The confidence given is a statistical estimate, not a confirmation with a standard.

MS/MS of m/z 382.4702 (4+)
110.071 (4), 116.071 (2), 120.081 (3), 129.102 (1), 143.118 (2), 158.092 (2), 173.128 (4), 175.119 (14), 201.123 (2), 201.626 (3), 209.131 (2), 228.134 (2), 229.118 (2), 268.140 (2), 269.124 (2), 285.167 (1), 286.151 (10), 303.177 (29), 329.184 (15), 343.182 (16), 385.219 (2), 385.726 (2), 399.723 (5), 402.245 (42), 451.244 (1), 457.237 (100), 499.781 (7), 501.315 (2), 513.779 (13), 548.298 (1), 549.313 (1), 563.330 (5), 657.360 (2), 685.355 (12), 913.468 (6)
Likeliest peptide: FRFPHIDLVVQR [99%]
Modifications: none
Error: -0.0 ppm
Explained intensity: 86%
Bonds covered: 9 of 11
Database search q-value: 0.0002
Protein: Protein Niban 1 (NIBAN1, Q9BZQ8)
Protein's organism: Homo sapiens
Observed mass: 1525.852 Da
Peak identities: 110.07: Imm-H, 120.08: Imm-F, 158.09: y(1)-NH3, 175.12: y(1), 201.12: int. ID-CO, 201.63: y(3)++, 228.13: int. VQ, 229.12: int. ID, 285.17: y(2)-H2O, 286.15: y(2)-NH3, 303.18: y(2), 343.18: b(5)++, 385.22: y(3)-NH3, 399.72: b(6)++, 402.25: y(3), 451.24: b(3), 457.24: b(7)++, 501.32: y(4), 513.78: b(8)++, 548.30: b(4), 657.36: a(5), 685.36: b(5), 913.47: b(7)

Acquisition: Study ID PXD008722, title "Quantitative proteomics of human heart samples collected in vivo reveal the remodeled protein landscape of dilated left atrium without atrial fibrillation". The sample was taken from Homo sapiens. Conditions of this sample: material: right atrium biopsy; clinical group: mitral valve regurgitation; fraction: 6. Digestion was done with trypsin. Instrument used: Q Exactive. Fragmentation used: HCD.